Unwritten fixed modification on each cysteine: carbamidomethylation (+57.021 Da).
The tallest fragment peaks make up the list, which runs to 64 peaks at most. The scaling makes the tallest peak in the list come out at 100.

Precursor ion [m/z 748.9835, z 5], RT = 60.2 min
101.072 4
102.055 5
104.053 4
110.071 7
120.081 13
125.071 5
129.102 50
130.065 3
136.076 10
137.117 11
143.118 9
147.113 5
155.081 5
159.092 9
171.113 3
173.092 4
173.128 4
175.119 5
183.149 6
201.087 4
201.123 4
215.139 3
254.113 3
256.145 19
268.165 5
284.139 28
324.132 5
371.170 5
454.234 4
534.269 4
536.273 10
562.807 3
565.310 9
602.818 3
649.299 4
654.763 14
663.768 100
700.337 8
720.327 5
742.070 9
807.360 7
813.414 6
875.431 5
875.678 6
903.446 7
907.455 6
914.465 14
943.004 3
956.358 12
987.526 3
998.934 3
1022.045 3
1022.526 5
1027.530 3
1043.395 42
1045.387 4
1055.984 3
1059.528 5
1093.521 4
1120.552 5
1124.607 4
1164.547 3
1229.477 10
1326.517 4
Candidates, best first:
  IKGEHPGLSIGDVAKKLGEMWNNTAADDKQPYEK selected as M+1 | strong
PTMs: none
Chemical formula: C164H259N45O53S
Calculated mass: 3738.8676 Da
Cleavages seen: 9 of 33
Protein match: High mobility group protein B1 (HMGB1, P09429)
Organism: Homo sapiens
Measured neutral mass: 3739.881 Da (M+1 peak)
Fragment assignments: 147.113 = y1; 536.273 = y4; 907.455 = y7; 454.234 = y7^2+; 1093.521 = y9; 1164.547 = y10; 998.934 = y17^2+; 903.446 = y24^3+; 565.310 = b5; 602.818 = b12^2+; 129.102 = y1-H2O; 1022.045 = b20-H2O^2+; 101.072 = imm. Q; 102.055 = imm. E; 104.053 = imm. M; 110.071 = imm. H; 136.076 = imm. Y; 159.092 = imm. W

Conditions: Sample organism: Homo sapiens. Conditions of this sample: strain: MCF-7; material: cell lysate; method: SILAC, Q Exactive; silac pair: MCF-7 vs MCF-7 control. Digestion was done with trypsin. Precursors were fragmented using HCD.